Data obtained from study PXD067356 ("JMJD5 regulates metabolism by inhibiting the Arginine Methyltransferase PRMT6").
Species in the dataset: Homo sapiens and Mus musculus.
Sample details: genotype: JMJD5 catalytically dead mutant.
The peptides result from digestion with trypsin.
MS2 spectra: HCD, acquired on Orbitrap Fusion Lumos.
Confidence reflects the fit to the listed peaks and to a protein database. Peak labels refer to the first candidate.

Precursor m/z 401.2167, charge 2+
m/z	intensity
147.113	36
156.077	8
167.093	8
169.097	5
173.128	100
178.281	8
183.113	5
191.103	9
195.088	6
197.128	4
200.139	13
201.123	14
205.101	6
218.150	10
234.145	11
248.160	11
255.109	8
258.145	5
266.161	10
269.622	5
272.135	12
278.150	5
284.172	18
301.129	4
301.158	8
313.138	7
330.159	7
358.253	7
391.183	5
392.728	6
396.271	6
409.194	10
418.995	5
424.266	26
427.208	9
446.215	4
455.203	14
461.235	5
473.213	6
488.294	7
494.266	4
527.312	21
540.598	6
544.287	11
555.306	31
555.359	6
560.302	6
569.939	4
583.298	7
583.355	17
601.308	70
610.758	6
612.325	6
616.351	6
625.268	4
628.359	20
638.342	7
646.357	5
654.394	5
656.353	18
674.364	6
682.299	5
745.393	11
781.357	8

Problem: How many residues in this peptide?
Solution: Number of residues: 7.

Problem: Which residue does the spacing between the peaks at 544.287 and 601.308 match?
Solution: Gap 57.021: glycine (G), residue mass 57.021.

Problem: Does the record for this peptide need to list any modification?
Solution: No, none to report.

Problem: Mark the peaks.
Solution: 147.113 is y1 +K; 284.172 is y2 +H; 544.287 is y4 +PY; 601.308 is y5 +G; 301.158 is y5²⁺; 201.123 is b2 +SL; 258.145 is b3 +G; 266.161 is y2-H2O; 183.113 is b2-H2O; 173.128 is a2; 455.203 is int GPYH

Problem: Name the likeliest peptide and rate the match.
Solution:
#1 SLGPYHK, probability 0.90
Another precursor seems to contribute: DRHESVGHGEDFSK, charge 4, m/z 400.68; its peaks: 234.145 is y2; 272.135 is b2; 409.194 is b3; 625.268 is b5; 682.299 is y6; 781.357 is b7